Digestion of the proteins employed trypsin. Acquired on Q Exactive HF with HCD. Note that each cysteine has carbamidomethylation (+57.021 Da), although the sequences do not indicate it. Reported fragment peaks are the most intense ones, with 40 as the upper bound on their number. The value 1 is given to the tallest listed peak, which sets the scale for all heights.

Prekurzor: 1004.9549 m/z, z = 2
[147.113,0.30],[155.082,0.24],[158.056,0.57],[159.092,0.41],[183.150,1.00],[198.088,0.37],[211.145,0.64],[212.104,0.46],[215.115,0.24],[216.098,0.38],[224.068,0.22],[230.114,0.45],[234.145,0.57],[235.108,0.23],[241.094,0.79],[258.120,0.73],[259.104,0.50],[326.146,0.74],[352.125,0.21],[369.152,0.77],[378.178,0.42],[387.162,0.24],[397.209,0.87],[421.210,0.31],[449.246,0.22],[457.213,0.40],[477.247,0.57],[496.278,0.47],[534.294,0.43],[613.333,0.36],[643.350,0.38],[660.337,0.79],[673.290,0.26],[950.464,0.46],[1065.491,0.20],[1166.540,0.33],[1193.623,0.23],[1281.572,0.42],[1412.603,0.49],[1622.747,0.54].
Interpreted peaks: 147.11 (y1 +K) | 234.15 (y2 +S) | 397.21 (y3 +Y) | 496.28 (y4 +V) | 643.35 (y5 +F) | 950.46 (y8 +GSY) | 1065.49 (y9 +D) | 1166.54 (y10 +T) | 1281.57 (y11 +D) | 1412.60 (y12 +M) | 1622.75 (y14 +PI) | 158.06 (b1 +[+43.0058]-N) | 259.10 (b2 +T) | 387.16 (b3 +Q) | 241.09 (b2-H2O) | 369.15 (b3-H2O) | 183.15 (internal PI-CO) | 211.15 (internal PI) | 212.10 (internal TQ-H2O) | 230.11 (internal TQ) | 457.21 (internal PIMD) | 673.29 (internal PIMDTD)
Possible identities:
* [+43.0058]-NTQPIMDTDGSYFVYSK 85%
Calculated mass: 2007.8884 Da
Bonds covered: 13 of 16
Neutral mass: 2007.895 Da
Residues the ladder does not order: P4-I5, G10-Y12